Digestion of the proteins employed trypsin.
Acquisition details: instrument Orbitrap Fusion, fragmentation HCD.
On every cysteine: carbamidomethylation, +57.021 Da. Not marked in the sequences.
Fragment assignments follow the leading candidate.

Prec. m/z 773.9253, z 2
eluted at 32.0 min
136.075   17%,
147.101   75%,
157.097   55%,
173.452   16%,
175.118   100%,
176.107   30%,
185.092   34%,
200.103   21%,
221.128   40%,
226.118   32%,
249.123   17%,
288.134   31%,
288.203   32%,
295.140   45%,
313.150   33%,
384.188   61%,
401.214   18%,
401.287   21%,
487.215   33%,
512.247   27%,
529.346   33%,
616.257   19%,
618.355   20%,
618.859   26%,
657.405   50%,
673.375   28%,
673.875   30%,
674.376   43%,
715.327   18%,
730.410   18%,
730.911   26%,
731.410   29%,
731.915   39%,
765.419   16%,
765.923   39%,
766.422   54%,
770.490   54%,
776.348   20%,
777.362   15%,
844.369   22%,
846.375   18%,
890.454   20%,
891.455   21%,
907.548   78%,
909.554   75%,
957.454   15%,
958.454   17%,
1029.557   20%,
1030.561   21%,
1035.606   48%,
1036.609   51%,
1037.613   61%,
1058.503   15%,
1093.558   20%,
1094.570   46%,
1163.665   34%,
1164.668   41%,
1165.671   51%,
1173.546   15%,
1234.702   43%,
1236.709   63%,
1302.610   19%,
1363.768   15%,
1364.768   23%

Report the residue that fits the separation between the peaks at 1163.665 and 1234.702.
The separation is 71.037, consistent with alanine (A) at residue mass 71.037.

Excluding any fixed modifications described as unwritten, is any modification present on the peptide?
Modifications to report: none.

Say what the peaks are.
175.118 y1 +R, 288.203 y2 +L, 401.287 y3 +L, 529.346 y4 +Q, 657.405 y5 +Q, 770.490 y6 +L, 907.548 y7 +H, 1035.606 y8 +Q, 1163.665 y9 +Q, 1234.702 y10 +A, 730.410 y12²⁺ +PQ, 185.092 b2 +SP, 313.150 b3 +Q, 384.188 b4 +A, 512.247 b5 +Q, 777.362 b7 +QH, 890.454 b8 +L, 673.375 y11-NH3²⁺, 295.140 b3-H2O, 157.097 a2, 765.419 precursor-NH3²⁺, 673.875 y11-NH3²⁺ isotope, 674.376 y11-NH3²⁺ 2nd isotope, 730.911 y12²⁺ isotope, 731.410 y12²⁺ 2nd isotope, 731.915 y12²⁺ 3rd isotope, 891.455 b8 isotope, 1036.609 y8 isotope, 1037.613 y8 2nd isotope, 1164.668 y9 isotope, 1165.671 y9 2nd isotope

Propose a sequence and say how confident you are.
SPQAQQHLQQLLR
Assignment confidence: very strong, 99%
Lower-ranked matches: none close